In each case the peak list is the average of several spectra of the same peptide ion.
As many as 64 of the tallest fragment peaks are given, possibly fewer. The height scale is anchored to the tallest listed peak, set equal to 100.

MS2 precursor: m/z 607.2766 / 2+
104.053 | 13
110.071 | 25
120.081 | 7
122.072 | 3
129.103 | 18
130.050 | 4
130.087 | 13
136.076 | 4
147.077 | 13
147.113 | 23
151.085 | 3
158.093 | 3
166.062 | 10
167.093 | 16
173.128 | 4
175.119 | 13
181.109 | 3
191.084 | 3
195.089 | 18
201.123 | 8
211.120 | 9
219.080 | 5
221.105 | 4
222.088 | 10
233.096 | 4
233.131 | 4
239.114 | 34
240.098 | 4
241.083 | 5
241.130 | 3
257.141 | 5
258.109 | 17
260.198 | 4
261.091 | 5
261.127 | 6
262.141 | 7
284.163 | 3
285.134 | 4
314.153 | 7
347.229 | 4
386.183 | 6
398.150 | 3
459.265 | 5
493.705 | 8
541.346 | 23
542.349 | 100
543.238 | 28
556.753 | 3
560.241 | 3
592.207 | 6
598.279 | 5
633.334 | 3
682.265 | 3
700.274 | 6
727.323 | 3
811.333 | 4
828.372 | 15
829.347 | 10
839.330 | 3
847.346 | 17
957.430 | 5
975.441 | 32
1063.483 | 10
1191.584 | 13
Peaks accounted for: 110.071: H immonium; 120.081: F immonium; 129.103: y1-H2O; 130.087: y1-NH3; 147.113: y1; 211.120: a2; 221.105: b2-H2O; 239.114: b2; 262.141: y2; 386.183: b3; 556.753: y10²⁺; 727.323: y7; 811.333: a8; 828.372: y8; 839.330: b8; 957.430: y9-H2O; 975.441: y9
Match: THFTSGGELDK with a sodium ion in place of a proton (+21.982 Da); the site is not settled
Confidence: confident, 99%
From protein: Thiosulfate-binding protein (cysP, P16700) | Species: Escherichia coli

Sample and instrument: Sample: Escherichia coli. Which fragmentation method? HCD.